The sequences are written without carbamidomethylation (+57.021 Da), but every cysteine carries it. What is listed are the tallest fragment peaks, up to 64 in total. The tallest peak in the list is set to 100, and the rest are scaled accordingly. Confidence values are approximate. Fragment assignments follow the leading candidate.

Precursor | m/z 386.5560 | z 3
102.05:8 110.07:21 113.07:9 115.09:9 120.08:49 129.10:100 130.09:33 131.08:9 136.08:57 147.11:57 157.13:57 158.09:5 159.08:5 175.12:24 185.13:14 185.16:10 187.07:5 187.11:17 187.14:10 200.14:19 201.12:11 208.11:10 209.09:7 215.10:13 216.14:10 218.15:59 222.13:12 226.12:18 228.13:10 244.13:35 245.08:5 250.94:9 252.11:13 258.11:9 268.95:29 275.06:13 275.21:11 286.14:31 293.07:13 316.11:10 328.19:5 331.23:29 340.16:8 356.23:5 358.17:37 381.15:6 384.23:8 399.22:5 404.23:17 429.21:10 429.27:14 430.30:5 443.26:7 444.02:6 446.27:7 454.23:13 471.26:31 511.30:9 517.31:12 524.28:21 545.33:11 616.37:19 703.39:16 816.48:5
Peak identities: 147.11 = y1 +K; 218.15 = y2 +A; 331.23 = y3 +I; 430.30 = y4 +V; 545.33 = y5 +D; 616.37 = y6 +A; 244.13 = b2 +DK; 358.17 = b3 +N; 471.26 = b4 +I; 129.10 = y1-H2O; 130.09 = y1-NH3; 200.14 = y2-H2O; 201.12 = y2-NH3; 226.12 = b2-H2O; 340.16 = b3-H2O; 454.23 = b4-NH3; 524.28 = b5-H2O; 443.26 = a4; 258.11 = int(AAD); 286.14 = int(ADV); 328.19 = int(DVI); 356.23 = int(KNI); 399.22 = int(ADVI)
Candidate: DKNIAADVIAK
Posterior probability: 0.99
Mods: none; Monoisotopic mass: 1156.6452 Da; Error: +0.8 ppm; Backbone bonds with an ion: 9 of 10; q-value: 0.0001; Neutral mass: 1156.646 Da; Residues the ladder does not order: D1-K2

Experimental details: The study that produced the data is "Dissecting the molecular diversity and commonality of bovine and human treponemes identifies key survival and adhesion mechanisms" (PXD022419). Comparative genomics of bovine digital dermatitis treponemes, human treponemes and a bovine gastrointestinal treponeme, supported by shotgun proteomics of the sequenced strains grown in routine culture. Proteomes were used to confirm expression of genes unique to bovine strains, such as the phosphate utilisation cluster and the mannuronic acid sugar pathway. Conditions of this sample: material: cell pellet. Digestion of the proteins employed trypsin. Spectra from Q Exactive.